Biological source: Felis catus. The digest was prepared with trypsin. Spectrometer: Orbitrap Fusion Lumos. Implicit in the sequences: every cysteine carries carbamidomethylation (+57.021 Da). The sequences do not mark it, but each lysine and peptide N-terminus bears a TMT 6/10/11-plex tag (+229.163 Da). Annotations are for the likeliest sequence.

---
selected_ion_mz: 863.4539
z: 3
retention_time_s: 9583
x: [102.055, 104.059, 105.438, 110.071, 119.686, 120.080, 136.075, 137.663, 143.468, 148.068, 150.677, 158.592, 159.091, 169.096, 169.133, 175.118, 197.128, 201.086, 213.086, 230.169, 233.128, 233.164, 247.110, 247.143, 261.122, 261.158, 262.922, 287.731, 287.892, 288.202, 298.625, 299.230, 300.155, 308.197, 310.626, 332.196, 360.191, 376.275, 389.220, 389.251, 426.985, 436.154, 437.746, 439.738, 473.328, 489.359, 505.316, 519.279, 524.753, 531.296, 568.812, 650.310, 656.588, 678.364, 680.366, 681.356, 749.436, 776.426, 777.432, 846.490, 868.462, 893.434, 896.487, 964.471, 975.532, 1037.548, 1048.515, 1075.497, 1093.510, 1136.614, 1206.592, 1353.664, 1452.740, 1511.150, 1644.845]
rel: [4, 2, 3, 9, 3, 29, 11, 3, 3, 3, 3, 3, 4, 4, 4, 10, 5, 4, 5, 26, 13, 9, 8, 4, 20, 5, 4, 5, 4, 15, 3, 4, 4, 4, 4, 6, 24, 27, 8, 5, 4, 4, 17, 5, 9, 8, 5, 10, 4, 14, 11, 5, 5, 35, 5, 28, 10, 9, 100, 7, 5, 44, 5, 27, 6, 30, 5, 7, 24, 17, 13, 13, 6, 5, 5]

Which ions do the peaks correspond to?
{"y1 +R": 175.118, "y2 +L": 288.202, "y3 +T": 389.251, "y5 +YE": 681.356, "y7 +PD": 893.434, "y8 +A": 964.471, "y9 +E": 1093.510, "y10 +I": 1206.592, "y11 +F": 1353.664, "y12 +V": 1452.740, "b3 +TAE": 531.296, "b4 +F": 678.364, "b5 +V": 777.432, "b7 +PY": 1037.548, "b8 +V": 1136.614, "y9-H2O": 1075.497, "a5": 749.436, "int. AP": 169.096, "int. VP-CO": 169.133, "int. VP": 197.128, "int. AE": 201.086, "int. PD": 213.086, "int. PY-CO": 233.128, "int. FI-CO": 233.164, "int. FV": 247.143, "int. PY": 261.122, "int. FI": 261.158, "int. VPY": 360.191, "Imm-E": 102.055, "Imm-F": 120.080, "Imm-Y": 136.075, "whole tag": 230.169}

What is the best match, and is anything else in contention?
- TAEFVPYVVFIEAPDYETLR	99%

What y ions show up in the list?
y1, y2, y3, y5, y7, y8, y9, y10, y11 and y12.

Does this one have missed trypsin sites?
None.